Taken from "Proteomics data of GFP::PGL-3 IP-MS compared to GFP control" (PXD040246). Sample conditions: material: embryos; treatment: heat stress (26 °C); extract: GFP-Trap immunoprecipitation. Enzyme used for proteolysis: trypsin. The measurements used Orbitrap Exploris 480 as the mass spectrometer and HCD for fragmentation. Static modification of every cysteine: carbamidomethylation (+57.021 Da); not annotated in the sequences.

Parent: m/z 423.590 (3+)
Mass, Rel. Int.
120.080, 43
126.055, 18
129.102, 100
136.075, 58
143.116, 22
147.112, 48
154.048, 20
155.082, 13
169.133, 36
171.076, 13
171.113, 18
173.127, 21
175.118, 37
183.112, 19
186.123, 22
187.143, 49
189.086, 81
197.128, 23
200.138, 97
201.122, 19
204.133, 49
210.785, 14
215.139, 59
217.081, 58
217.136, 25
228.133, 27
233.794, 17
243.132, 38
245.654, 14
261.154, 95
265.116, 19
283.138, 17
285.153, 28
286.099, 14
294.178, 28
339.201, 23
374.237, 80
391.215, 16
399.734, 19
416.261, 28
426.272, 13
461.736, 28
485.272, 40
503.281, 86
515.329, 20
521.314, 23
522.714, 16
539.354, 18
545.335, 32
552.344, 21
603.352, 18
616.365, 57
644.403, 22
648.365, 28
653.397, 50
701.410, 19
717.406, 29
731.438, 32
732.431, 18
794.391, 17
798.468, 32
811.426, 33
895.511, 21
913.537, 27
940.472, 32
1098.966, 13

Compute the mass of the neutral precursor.
Using (m/z − 1.00728) × 3, the mass is 1267.748 Da.

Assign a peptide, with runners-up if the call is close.
NIKPVTLELGGK
Match confidence: 99%

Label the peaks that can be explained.
ion	m/z
y1-H2O	129.102
y1	147.112
y2-H2O	186.123
a2	200.138
y2	204.133
b2	228.133
y3	261.154
b3-NH3	339.201
y4	374.237
y8-H2O++	399.734
internal-KPVT	426.272
y5-H2O	485.272
y5	503.281
y10++	521.314
b5	552.344
y6	616.365
b6	653.397
y7	717.406
y8-H2O	798.468
b8	895.511
y9	913.537

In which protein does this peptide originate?
Aldehyde dehydrogenase domain-containing protein (alh-11, Q20352), residues 442 to 453.